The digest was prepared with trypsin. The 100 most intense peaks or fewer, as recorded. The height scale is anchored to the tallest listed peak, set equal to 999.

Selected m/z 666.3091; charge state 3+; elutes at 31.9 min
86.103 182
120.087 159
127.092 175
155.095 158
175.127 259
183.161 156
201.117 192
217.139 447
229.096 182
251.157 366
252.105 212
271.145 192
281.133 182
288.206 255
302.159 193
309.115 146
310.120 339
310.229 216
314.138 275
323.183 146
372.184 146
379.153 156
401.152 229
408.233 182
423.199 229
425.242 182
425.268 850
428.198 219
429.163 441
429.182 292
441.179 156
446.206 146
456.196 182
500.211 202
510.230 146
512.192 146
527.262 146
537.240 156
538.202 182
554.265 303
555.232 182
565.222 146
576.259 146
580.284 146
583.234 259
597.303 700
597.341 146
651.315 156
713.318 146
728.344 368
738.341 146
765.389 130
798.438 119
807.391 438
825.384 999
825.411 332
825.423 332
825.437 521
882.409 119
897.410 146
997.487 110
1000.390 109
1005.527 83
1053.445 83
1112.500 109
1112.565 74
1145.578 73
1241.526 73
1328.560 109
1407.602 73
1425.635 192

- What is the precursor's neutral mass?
  Applying (m/z − 1.00728) × 3 yields 1995.905 Da.

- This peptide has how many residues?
  A total of 19 residues.

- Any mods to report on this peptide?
  No.

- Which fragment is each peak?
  [(288.206, "y2+"), (425.268, "y3+"), (597.303, "y5+"), (728.344, "y6+"), (825.411, "y7+"), (997.487, "y9+"), (1112.500, "y10+"), (1241.526, "y11+"), (1328.560, "y12+"), (1425.635, "y13+"), (713.318, "y13++"), (576.259, "y16+++"), (271.145, "b3+"), (1000.390, "b10+"), (408.233, "y3-NH3+"), (580.284, "y5-NH3+"), (807.391, "y7-H2O+"), (1407.602, "y13-H2O+"), (554.265, "b6-H2O+"), (555.232, "b6-NH3+"), (651.315, "b7-H2O+"), (738.341, "b8-H2O+"), (1053.445, "b11-H2O+"), (401.152, "PMGD internal"), (423.199, "GDHL internal"), (429.163, "PSED internal"), (538.202, "PMGDH internal")]

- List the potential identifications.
  VGNGPFPSEDATPMGDHLR
Assignment confidence: near certain